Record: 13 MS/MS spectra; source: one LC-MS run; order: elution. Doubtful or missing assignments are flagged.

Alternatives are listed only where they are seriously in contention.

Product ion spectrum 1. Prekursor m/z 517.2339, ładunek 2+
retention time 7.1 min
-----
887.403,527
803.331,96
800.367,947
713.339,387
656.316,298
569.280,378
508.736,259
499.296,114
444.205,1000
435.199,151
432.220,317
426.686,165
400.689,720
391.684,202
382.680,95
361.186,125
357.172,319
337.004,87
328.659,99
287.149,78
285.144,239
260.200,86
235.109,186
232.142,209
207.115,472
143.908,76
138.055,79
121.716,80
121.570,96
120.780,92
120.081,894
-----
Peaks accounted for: none made
Suggested sequence: no confident match
Some peaks fit a peptide that may have been co-isolated: FSSGSHAEGR (2+, m/z 517.74): 232.142: y2 | 235.109: b2 | 361.186: y3 | 432.220: y4 | 569.280: y5 | 656.316: y6 | 800.367: y8 | 803.331: b8

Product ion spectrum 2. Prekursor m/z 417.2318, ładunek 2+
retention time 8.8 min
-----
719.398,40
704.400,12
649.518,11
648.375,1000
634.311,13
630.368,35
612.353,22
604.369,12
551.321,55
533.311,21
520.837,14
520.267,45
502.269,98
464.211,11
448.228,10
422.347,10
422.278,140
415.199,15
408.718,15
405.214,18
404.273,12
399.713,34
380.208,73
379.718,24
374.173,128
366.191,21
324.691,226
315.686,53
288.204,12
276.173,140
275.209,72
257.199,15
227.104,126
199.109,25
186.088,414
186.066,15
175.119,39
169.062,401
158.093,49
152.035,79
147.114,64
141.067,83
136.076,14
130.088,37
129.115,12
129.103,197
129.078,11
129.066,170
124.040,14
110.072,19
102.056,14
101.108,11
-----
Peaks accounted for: 147.114: y1 | 275.209: y2 | 422.278: y3 | 551.321: y4 | 648.375: y5 | 324.691: y5^2 | 186.088: b2 | 129.103: y1-H2O | 130.088: y1-NH3 | 257.199: y2-H2O | 533.311: y4-H2O | 630.368: y5-H2O | 315.686: y5-H2O^2 | 379.718: y6-H2O^2 | 380.208: y6-NH3^2 | 169.062: b2-NH3 | 158.093: a2 | 408.718: p-NH3^2 | 199.109: int PE-CO | 227.104: int PE | 276.173: int FK | 374.173: int PEF | 405.214: int EFK | 502.269: int PEFK | 101.108: K immonium | 102.056: E immonium
Suggested sequence: GQPEFKK
Certainty: 90%
Residues whose order the peaks leave open: G1-Q2

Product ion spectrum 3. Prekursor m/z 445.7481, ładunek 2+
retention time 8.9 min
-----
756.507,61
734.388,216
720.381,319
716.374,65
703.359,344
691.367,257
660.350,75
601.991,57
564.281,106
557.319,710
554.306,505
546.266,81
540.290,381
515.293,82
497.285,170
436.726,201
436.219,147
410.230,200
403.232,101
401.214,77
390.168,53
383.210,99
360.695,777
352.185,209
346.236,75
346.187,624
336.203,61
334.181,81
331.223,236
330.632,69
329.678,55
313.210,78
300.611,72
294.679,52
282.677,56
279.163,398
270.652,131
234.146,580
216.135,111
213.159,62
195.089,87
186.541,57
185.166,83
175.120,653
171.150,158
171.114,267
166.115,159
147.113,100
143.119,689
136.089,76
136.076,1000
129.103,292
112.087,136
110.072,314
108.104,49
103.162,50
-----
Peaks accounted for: 175.120: y1 | 331.223: y2 | 557.319: y4 | 279.163: y4^2 | 720.381: y5 | 360.695: y5^2 | 410.230: y6^2 | 171.114: b2 | 334.181: b3 | 716.374: b6 | 313.210: y2-H2O | 540.290: y4-NH3 | 270.652: y4-NH3^2 | 703.359: y5-NH3 | 352.185: y5-NH3^2 | 143.119: a2 | 390.168: int YPE | 546.266: int YPER | 112.087: R-NH3 immonium | 136.076: Y immonium
Suggested sequence: AVYPERR
Certainty: 65%
Could also be: something else (prob. 35%)

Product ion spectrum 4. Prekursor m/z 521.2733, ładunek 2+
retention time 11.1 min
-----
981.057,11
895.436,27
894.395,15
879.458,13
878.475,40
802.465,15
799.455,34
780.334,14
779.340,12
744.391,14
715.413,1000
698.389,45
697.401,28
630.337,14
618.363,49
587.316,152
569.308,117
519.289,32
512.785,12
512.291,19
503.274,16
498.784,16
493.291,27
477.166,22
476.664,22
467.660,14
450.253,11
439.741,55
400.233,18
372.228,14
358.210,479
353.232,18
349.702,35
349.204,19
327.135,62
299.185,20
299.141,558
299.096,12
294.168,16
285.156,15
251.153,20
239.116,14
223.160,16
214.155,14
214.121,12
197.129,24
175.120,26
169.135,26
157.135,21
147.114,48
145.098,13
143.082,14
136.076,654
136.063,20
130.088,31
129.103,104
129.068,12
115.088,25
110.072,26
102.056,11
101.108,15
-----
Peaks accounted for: 147.114: y1 | 519.289: y4 | 618.363: y5 | 715.413: y6 | 358.210: y6^2 | 878.475: y7 | 439.741: y7^2 | 327.135: b2 | 895.436: b7 | 129.103: y1-H2O | 130.088: y1-NH3 | 697.401: y6-H2O | 698.389: y6-NH3 | 349.204: y6-H2O^2 | 299.141: a2 | 169.135: int PV-CO | 197.129: int PV | 353.232: int PVR | 569.308: int PVRTD | 101.108: K immonium | 136.076: Y immonium
Suggested sequence: YYPVRTDK
Certainty: 90%
Residues whose order the peaks leave open: R5-D7

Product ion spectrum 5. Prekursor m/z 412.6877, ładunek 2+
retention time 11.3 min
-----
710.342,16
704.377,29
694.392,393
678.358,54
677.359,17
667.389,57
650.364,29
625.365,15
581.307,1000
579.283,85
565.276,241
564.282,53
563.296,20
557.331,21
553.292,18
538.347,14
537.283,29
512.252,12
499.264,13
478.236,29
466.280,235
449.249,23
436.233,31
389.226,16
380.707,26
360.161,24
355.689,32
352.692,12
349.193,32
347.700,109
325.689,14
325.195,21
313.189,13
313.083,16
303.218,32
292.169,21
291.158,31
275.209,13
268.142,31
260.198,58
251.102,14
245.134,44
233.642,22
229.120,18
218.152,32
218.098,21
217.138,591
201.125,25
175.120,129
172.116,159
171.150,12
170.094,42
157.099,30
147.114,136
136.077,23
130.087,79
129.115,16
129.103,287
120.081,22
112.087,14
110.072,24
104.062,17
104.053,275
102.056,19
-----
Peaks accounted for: 147.114: y1 | 218.152: y2 | 349.193: y3 | 478.236: y4 | 579.283: y5 | 129.103: y1-H2O | 130.087: y1-NH3 | 201.125: y2-NH3 | 218.098: a2 | 102.056: E immonium | 104.053: M immonium
Suggested sequence: NMTEMAK
Certainty: 90%
Residues whose order the peaks leave open: N1-M2

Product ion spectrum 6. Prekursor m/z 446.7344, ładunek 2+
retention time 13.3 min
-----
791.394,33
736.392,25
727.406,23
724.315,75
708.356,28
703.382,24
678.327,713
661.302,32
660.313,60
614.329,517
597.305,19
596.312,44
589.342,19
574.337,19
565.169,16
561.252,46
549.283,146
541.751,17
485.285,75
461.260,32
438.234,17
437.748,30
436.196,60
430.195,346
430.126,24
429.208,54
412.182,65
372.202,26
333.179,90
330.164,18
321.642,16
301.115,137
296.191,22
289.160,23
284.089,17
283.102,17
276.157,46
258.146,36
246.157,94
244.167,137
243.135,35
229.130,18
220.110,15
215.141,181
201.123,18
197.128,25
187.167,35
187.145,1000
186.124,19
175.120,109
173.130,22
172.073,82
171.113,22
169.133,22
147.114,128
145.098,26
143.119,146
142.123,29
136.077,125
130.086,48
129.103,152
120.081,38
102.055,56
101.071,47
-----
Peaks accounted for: 175.120: y1 | 289.160: y2 | 436.196: y3 | 549.283: y4 | 678.327: y5 | 791.394: y6 | 215.141: b2 | 372.202: y3-CH4SO | 485.285: y4-CH4SO | 614.329: y5-CH4SO | 660.313: y5-H2O | 661.302: y5-NH3 | 197.128: b2-H2O | 187.145: a2 | 243.135: int IE | 102.055: E immonium
Suggested sequence: TIEIM[Oxidation]NR
Certainty: 98%
Residues whose order the peaks leave open: none

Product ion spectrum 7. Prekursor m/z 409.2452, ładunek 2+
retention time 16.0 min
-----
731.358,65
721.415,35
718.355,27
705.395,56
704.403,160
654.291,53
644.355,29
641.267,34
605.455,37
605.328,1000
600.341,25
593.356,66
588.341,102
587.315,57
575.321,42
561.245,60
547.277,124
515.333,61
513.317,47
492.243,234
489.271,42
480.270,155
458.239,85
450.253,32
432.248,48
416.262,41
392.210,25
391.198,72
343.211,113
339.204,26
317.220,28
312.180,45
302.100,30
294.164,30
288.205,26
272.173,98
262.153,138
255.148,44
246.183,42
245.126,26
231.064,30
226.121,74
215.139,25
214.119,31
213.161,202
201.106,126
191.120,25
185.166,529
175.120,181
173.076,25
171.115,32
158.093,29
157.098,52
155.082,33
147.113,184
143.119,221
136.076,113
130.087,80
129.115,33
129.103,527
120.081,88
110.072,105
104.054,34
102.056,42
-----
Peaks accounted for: 175.120: y1 | 262.153: y2 | 391.198: y3 | 492.243: y4 | 605.328: y5 | 704.403: y6 | 213.161: b2 | 158.093: y1-NH3 | 245.126: y2-NH3 | 587.315: y5-H2O | 294.164: y5-H2O^2 | 185.166: a2 | 215.139: int LT | 102.056: E immonium | 129.115: R immonium
Suggested sequence: LVLTESR
Certainty: 98%
Residues whose order the peaks leave open: none

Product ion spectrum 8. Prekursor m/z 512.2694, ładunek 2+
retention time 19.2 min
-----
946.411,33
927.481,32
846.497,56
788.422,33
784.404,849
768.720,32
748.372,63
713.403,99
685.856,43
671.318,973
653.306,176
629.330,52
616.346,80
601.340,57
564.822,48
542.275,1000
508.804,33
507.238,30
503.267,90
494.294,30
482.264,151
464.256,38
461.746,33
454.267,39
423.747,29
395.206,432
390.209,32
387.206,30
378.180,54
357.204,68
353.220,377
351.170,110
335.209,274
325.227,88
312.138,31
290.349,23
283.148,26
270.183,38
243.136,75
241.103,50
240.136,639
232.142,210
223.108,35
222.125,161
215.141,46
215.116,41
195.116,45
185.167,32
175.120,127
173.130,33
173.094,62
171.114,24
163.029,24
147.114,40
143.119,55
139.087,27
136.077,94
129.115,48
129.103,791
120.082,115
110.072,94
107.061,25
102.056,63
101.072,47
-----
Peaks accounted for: none made
Suggested sequence: no peptide assigned

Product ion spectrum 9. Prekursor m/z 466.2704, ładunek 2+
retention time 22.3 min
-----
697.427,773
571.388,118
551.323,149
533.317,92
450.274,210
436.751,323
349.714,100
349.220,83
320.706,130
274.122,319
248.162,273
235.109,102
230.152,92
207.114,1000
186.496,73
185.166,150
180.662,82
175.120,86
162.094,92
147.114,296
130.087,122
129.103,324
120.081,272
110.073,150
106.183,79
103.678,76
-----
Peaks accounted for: none made
Suggested sequence: no confident match

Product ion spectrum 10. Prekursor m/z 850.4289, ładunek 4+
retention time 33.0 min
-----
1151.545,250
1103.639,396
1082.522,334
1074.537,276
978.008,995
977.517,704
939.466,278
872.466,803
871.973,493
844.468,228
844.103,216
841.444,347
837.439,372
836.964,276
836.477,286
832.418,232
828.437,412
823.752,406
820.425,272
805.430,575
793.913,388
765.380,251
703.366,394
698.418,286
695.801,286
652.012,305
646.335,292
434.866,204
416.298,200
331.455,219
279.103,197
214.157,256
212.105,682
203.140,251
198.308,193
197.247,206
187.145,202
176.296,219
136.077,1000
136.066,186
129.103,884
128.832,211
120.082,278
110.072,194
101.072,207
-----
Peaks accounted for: none made
Suggested sequence: unknown

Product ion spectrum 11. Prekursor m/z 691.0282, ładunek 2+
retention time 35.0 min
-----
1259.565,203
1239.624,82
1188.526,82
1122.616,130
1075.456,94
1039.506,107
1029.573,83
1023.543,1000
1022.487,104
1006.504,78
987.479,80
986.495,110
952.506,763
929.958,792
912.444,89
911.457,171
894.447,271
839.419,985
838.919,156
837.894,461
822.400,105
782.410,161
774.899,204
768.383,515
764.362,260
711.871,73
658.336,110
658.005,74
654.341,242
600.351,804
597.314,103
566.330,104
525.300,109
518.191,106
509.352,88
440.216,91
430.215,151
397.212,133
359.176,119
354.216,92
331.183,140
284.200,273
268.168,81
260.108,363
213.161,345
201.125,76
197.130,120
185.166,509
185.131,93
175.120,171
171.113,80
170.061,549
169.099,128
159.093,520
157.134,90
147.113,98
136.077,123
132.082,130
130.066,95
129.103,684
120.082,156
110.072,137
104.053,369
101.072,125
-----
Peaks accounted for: none made
Suggested sequence: unknown
Some peaks fit a peptide that may have been co-isolated: AGMVALANGGFFAR (2+, m/z 691.36): 175.120: y1 | 260.108: b3 | 359.176: b4 | 430.215: b5 | 597.314: y5 | 768.383: y7 | 839.419: y8 | 952.506: y9 | 1023.543: y10

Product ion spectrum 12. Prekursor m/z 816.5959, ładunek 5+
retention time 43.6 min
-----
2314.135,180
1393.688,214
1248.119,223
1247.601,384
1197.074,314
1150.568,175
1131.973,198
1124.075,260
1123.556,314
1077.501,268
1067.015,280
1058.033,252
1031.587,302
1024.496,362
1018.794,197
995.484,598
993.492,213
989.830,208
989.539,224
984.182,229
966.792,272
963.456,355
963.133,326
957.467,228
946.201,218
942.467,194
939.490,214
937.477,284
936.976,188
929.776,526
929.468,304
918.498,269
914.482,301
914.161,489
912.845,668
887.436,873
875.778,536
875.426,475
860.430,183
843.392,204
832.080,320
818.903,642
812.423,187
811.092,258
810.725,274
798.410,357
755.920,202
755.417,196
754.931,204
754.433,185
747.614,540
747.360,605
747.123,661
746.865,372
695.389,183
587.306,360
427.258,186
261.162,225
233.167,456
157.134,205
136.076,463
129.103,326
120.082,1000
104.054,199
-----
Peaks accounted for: 695.389: y5 | 818.903: y13^2 | 887.436: y14^2 | 936.976: y15^2 | 1058.033: y17^2 | 1123.556: y18^2 | 1197.074: y19^2 | 1247.601: y20^2 | 832.080: y20^3 | 963.133: y23^3 | 995.484: y24^3 | 1024.496: y25^3 | 261.162: b2 | 1393.688: y11-NH3 | 843.392: b8-H2O | 1077.501: b10-H2O | 233.167: a2 | 104.054: M immonium | 120.082: F immonium | 136.076: Y immonium | 937.477: y15^2 isotope
Suggested sequence: IFGTDPETFSPTYETFMELVHPEDRETVDKTYQR
Certainty: 90%
Residues whose order the peaks leave open: I1-F2, G3-F9, T12-E14, E18-L19, P22-D29, K30-R34

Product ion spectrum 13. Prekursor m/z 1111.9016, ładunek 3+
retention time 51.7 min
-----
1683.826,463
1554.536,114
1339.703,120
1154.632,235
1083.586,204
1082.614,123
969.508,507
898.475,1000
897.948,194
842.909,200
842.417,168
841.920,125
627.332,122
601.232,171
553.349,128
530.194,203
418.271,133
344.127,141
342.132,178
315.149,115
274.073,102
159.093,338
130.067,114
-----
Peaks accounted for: 418.271: y4 | 898.475: y8 | 969.508: y9 | 1082.614: y10 | 1339.703: y13 | 841.920: y16^2 | 342.132: b3-H2O | 315.149: int WQ | 530.194: int PMDGE | 601.232: int PMDGEA | 159.093: W immonium | 842.417: y16^2 isotope
Suggested sequence: EETLPIGSVVLAAGWQPMDGEALAPYGYGTLK
Certainty: 60%
Could also be: something else (prob. 40%)

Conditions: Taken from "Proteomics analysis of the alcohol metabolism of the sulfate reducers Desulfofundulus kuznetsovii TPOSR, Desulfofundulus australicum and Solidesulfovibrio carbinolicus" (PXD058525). Experimental condition: material: cells; genotype: wild type; treatment: electron donor: methanol; dose: 20 mM; medium: sulfate basal medium with cobalt and vitamin B12; time: mid-exponential phase. Protein digestion was performed with trypsin. The mass spectrometer used was Orbitrap Exploris 480, with HCD as the fragmentation method.